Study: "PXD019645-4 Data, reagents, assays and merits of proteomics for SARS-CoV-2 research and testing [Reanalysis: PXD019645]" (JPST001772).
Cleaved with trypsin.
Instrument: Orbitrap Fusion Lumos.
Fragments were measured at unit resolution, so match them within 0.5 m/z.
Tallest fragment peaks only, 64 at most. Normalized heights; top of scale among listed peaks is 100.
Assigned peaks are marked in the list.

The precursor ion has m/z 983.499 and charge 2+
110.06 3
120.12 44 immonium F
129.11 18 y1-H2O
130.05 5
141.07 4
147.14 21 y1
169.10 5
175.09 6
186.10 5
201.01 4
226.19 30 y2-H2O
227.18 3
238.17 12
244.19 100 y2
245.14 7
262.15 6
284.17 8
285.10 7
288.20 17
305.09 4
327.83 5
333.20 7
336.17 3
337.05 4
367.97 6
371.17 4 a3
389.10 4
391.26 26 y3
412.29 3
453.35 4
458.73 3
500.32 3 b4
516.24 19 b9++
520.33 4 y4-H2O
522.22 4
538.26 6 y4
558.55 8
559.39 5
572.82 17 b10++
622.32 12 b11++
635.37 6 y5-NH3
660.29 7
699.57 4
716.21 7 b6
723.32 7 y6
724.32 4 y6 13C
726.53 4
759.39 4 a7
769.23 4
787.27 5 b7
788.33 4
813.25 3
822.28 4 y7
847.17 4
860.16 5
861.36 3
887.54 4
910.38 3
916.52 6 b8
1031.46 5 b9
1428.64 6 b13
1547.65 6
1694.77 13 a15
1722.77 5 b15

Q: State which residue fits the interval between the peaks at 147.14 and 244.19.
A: The gap equals 97.05 and corresponds to proline (P), which has a residue mass of 97.05.

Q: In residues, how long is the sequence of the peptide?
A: The peptide has 17 residues.

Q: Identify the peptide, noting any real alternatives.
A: ERITSEAEDLVANFFPK
Confidence: 99%
Not ruled out: none

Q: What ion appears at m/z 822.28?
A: Identity of m/z 822.28: y7 - the last 7 residues (VANFFPK), charge 1+.

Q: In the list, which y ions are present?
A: y1, y2, y3, y4, y6 and y7.